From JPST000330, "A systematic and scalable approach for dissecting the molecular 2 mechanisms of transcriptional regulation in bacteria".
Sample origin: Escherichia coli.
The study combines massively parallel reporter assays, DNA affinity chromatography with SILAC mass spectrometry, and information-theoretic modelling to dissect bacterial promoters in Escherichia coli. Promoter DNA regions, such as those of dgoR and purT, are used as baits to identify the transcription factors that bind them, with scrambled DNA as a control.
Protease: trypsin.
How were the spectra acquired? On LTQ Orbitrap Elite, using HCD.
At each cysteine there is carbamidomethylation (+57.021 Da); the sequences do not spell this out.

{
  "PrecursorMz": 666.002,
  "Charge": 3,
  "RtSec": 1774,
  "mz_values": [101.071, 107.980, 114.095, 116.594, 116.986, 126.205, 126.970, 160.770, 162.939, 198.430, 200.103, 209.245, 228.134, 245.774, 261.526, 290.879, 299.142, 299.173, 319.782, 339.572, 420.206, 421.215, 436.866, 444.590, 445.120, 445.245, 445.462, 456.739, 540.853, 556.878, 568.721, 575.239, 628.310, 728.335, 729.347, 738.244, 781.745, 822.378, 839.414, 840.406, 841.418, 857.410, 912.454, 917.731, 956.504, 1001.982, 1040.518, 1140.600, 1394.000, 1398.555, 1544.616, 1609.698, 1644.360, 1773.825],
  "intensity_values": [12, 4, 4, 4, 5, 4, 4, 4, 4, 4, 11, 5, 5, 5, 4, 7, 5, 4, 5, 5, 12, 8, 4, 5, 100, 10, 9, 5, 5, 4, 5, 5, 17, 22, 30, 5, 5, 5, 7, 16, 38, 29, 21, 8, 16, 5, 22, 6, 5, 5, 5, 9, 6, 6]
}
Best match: K(+8)LM(ox)DDTIAQVQTSGEAEK(+8)
How sure: good, 90%
Modified residues: a heavy SILAC label on K1, oxidation on M3 and a heavy SILAC label on K18; Protein's organism: Escherichia coli; Precursor neutral mass: 1994.984 Da
Ions assigned: y6 = 628.310, y7 = 729.347, y8 = 857.410, b6 = 728.335, b7 = 841.418, b7++ = 421.215, b8 = 912.454, b8++ = 456.739, b9 = 1040.518, y8-H2O = 839.414, y8-H2O++ = 420.206, internal AQV = 299.173, immonium Q = 101.071